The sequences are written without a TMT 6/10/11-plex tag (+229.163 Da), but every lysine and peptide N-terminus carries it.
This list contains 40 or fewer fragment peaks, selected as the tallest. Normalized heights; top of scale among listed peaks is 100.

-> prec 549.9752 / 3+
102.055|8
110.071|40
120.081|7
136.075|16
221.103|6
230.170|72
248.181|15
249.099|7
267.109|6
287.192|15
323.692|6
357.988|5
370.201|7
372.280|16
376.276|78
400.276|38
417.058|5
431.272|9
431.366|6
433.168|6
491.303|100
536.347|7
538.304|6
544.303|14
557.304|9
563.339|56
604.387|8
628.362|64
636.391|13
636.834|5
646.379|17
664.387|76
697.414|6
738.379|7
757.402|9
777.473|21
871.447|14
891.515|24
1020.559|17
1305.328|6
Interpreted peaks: y2 (491.303), y1 (376.276), b4 (664.387), whole tag (230.170), y3 (628.362), b3 (563.339), immonium H (110.071), b2 (400.276), b6 (891.515), b5 (777.473), b7 (1020.559), b4-H2O (646.379), immonium Y (136.075), a2 (372.280), b1 (287.192), y5 (871.447), precursor-NH3+++ (544.303), a4 (636.391), y4 (757.402), immonium E (102.055), y4-H2O++ (370.201), int(EH-H2O) (249.099), int(EH) (267.109)
Best hit: GIYTLNEHDK - secure, 99%
Mods: only the fixed ones; Molecular formula: C68[13C]8H120N16[15N]2O22; Intensity explained: 86%; Cleavages seen: 9 of 9; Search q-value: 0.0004; Organism: Canis lupus; Precursor neutral mass: 1646.904 Da; Order not shown by the fragments: none

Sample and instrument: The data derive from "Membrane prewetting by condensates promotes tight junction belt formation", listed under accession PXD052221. The biological material was derived from Canis lupus familiaris. The sample: strain: MDCK-II. Peptides were generated by digestion with trypsin. Acquisition instrument: Orbitrap Fusion Lumos.